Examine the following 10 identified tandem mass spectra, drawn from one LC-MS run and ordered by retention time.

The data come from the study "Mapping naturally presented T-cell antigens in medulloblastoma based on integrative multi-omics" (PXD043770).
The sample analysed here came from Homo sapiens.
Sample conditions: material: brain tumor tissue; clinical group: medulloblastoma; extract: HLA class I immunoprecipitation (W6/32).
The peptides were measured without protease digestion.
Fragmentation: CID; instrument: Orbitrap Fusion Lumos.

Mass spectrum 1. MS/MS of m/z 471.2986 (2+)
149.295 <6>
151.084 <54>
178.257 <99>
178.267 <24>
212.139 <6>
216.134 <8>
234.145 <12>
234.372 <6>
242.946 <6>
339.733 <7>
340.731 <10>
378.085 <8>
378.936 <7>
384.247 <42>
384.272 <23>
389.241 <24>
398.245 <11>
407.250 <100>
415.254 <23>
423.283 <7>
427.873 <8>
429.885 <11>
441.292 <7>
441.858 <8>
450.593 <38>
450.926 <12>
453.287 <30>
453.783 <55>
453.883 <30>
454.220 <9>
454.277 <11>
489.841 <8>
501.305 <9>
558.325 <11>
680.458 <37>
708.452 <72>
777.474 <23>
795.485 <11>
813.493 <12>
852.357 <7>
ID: RVKGPGISK (0.99)
Modified residues: none
Elemental formula: C41H76N14O11
Monoisotopic mass: 940.5818 Da
Interpreted peaks:
* 216.134 = y2-H2O
* 234.145 = y2
* 384.272 = b3
* 389.241 = b8-H2O 2+
* 398.245 = b8 2+
* 423.283 = b4-H2O
* 441.292 = b4
* 501.305 = y5
* 558.325 = y6
* 680.458 = a7
* 708.452 = b7
* 777.474 = b8-H2O
* 795.485 = b8

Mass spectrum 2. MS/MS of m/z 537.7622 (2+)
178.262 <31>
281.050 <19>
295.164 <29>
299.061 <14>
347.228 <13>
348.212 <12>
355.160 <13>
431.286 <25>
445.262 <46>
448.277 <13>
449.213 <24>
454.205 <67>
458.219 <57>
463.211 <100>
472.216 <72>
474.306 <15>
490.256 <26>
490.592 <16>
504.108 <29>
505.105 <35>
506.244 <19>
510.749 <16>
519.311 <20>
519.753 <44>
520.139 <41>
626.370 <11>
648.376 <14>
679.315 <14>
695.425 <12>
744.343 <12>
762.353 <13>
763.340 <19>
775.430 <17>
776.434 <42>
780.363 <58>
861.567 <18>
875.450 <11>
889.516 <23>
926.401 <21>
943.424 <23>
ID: QRYSGSTYL (0.90)
Modified residues: none
Elemental formula: C47H71N13O16
Monoisotopic mass: 1073.5142 Da
Interpreted peaks:
* 295.164 = y2
* 463.211 = b8-H2O 2+
* 472.216 = b8 2+
* 679.315 = b6
* 762.353 = b7-H2O
* 763.340 = b7-NH3
* 780.363 = b7
* 926.401 = b8-NH3
* 943.424 = b8
Probably mixed in: ALIQQATTVK (2+), giving y3 347.228, y4 448.277, y5 519.311, y7 775.430

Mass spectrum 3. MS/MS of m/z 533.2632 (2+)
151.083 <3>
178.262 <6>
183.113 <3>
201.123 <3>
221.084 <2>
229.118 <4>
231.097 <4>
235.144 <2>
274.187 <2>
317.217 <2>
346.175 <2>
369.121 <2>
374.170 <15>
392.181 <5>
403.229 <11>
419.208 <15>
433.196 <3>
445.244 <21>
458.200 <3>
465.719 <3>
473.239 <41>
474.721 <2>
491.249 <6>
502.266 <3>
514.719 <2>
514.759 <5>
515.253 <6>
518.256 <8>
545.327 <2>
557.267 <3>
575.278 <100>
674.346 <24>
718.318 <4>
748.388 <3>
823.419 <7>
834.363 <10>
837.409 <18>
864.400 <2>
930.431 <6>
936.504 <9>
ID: EVYVGDERV (0.99)
Modified residues: none
Elemental formula: C46H72N12O17
Monoisotopic mass: 1064.5138 Da
Interpreted peaks:
* 201.123 = a2
* 229.118 = b2
* 274.187 = y2
* 374.170 = b3-H2O
* 392.181 = b3
* 403.229 = y3
* 419.208 = y7 2+
* 458.200 = internal-GDER
* 465.719 = b8-H2O 2+
* 473.239 = b4-H2O
* 474.721 = b8 2+
* 491.249 = b4
* 518.256 = y4
* 557.267 = y5-H2O
* 575.278 = y5
* 674.346 = y6
* 837.409 = y7
* 930.431 = b8-H2O
Probably mixed in: KLYDIDVAK (2+), giving y3 317.217, y5 545.327, b6 748.388, y7 823.419, y8 936.504

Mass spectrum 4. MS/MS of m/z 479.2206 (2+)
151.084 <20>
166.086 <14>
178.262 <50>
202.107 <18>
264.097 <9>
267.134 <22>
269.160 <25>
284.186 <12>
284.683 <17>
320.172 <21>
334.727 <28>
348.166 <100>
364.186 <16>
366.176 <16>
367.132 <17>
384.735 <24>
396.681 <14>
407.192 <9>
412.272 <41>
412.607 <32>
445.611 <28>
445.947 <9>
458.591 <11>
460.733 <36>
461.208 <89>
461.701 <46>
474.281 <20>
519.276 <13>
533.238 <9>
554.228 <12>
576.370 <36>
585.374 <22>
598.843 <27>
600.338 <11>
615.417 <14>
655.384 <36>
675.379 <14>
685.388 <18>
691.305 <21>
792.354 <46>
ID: QSAVM[Oxidation]SATF (0.90)
Modified residues: oxidation on M5
Elemental formula: C40H64N10O15S
Monoisotopic mass: 956.4273 Da
Interpreted peaks:
* 166.086 = y1
* 267.134 = y2
* 407.192 = y4-H2O
* 533.238 = b5
* 554.228 = y5-H2O
* 691.305 = b7
* 792.354 = b8

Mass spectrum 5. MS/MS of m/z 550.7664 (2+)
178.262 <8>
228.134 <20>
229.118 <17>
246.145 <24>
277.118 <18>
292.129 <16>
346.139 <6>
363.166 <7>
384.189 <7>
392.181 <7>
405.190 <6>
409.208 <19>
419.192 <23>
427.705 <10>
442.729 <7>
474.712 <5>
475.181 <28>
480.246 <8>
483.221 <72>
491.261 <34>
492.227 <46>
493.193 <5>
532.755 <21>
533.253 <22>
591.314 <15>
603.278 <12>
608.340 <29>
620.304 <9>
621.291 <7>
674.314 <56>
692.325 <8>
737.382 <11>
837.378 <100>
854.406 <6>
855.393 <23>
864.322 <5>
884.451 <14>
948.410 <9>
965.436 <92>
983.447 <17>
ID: ESFEKAYQV (0.99)
Modified residues: none
Elemental formula: C50H73N11O17
Monoisotopic mass: 1099.5186 Da
Interpreted peaks:
* 228.134 = y2-H2O
* 229.118 = y2-NH3
* 246.145 = y2
* 277.118 = internal-FE
* 292.129 = internal-YQ
* 346.139 = b3-H2O
* 363.166 = internal-AYQ
* 392.181 = y3-NH3
* 409.208 = y3
* 419.192 = b7-H2O 2+
* 442.729 = y7 2+
* 475.181 = b4-H2O
* 480.246 = y4
* 483.221 = b8-H2O 2+
* 491.261 = internal-KAYQ
* 492.227 = b8 2+
* 493.193 = b4
* 591.314 = y5-NH3
* 603.278 = b5-H2O
* 608.340 = y5
* 621.291 = b5
* 674.314 = b6-H2O
* 692.325 = b6
* 737.382 = y6
* 837.378 = b7-H2O
* 855.393 = b7
* 884.451 = y7
* 965.436 = b8-H2O
* 983.447 = b8

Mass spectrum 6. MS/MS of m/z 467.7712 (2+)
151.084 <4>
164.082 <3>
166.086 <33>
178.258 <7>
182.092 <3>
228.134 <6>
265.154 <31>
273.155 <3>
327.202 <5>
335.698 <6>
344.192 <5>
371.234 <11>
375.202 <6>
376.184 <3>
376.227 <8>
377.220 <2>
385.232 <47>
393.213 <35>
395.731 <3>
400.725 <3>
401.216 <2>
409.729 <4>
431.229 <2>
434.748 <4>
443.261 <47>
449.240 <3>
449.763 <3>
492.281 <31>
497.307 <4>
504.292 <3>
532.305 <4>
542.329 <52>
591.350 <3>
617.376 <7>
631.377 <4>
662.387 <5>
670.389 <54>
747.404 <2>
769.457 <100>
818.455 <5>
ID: GSKAVVQVF (0.99)
Modified residues: none
Elemental formula: C43H71N11O12
Monoisotopic mass: 933.5284 Da
Interpreted peaks:
* 166.086 = y1
* 228.134 = internal-VQ
* 265.154 = y2
* 273.155 = b3
* 327.202 = internal-VVQ
* 335.698 = b7 2+
* 344.192 = b4
* 375.202 = y3-H2O
* 376.184 = y3-NH3
* 376.227 = b8-H2O 2+
* 385.232 = b8 2+
* 393.213 = y3
* 443.261 = b5
* 492.281 = y4
* 542.329 = b6
* 591.350 = y5
* 662.387 = y6
* 670.389 = b7
* 769.457 = b8

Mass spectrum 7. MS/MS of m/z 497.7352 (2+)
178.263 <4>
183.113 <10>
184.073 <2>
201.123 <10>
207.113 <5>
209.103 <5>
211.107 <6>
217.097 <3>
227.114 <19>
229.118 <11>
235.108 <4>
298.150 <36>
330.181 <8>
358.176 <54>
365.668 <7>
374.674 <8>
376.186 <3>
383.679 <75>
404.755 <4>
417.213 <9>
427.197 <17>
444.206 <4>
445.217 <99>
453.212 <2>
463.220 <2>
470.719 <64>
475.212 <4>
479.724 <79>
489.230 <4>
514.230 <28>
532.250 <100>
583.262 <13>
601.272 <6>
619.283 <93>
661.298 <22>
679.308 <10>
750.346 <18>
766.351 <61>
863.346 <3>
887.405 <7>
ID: EVFSSFAHA (0.99)
Modified residues: none
Elemental formula: C46H63N11O14
Monoisotopic mass: 993.4556 Da
Interpreted peaks:
* 201.123 = a2
* 207.113 = internal-FS-CO
* 209.103 = y2-H2O
* 211.107 = b2-H2O
* 217.097 = internal-FS-H2O
* 227.114 = y2
* 229.118 = b2
* 235.108 = internal-FS
* 298.150 = y3
* 358.176 = b3-H2O
* 374.674 = y7-H2O 2+
* 376.186 = b3
* 383.679 = y7 2+
* 444.206 = b8-H2O 2+
* 445.217 = y4
* 453.212 = b8 2+
* 463.220 = b4
* 532.250 = y5
* 601.272 = y6-H2O
* 619.283 = y6
* 679.308 = b6-H2O
* 750.346 = b7-H2O
* 766.351 = y7
* 887.405 = b8-H2O

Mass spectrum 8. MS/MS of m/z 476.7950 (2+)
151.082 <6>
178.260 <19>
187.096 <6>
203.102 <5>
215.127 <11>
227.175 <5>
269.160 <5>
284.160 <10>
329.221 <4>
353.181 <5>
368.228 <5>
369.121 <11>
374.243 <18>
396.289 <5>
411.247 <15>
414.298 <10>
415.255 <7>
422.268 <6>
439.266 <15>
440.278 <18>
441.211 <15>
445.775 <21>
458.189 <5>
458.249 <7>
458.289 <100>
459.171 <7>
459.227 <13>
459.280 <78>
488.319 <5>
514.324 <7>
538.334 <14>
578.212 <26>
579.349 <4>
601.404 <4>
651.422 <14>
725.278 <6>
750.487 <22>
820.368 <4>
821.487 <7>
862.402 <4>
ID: TTVLVAVHL (0.99)
Modified residues: none
Elemental formula: C44H77N11O12
Monoisotopic mass: 951.5753 Da
Interpreted peaks:
* 203.102 = b2
* 269.160 = y2
* 284.160 = b3-H2O
* 368.228 = y3
* 411.247 = b8 2+
* 415.255 = b4
* 439.266 = y4
* 514.324 = b5
* 538.334 = y5
* 651.422 = y6
* 750.487 = y7
* 821.487 = b8

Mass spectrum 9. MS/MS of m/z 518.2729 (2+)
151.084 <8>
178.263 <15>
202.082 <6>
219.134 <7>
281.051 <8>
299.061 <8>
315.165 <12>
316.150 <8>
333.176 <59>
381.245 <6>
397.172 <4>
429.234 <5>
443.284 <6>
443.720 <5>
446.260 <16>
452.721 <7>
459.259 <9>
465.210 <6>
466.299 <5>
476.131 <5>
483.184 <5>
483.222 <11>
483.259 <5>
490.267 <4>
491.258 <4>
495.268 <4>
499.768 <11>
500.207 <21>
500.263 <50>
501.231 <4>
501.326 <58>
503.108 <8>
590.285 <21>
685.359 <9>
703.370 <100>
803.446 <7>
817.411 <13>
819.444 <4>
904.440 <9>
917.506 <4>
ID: EISM[Oxidation]IINSI (0.99)
Modified residues: oxidation on M4
Elemental formula: C44H78N10O16S
Monoisotopic mass: 1034.5318 Da
Interpreted peaks:
* 202.082 = internal-NS
* 219.134 = y2
* 315.165 = y3-H2O
* 316.150 = y3-NH3
* 333.176 = y3
* 429.234 = y4-NH3
* 446.260 = y4
* 590.285 = b5
* 685.359 = b6-H2O
* 703.370 = b6
* 817.411 = b7
* 904.440 = b8

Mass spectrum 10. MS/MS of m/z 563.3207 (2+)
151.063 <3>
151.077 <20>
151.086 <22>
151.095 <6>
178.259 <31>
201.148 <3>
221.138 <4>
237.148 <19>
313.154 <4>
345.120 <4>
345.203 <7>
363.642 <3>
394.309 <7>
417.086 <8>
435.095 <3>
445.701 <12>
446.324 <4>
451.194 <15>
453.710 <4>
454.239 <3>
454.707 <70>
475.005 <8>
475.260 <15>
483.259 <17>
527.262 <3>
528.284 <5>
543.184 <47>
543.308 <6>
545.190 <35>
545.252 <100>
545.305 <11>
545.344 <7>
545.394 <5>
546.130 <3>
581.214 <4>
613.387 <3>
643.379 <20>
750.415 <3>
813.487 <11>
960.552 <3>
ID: IVYPGIAVFF (0.90)
Modified residues: none
Elemental formula: C59H84N10O12
Monoisotopic mass: 1124.6270 Da
Interpreted peaks:
* 313.154 = y2
* 483.259 = y4
* 643.379 = b6
* 750.415 = y7
* 813.487 = b8
* 960.552 = b9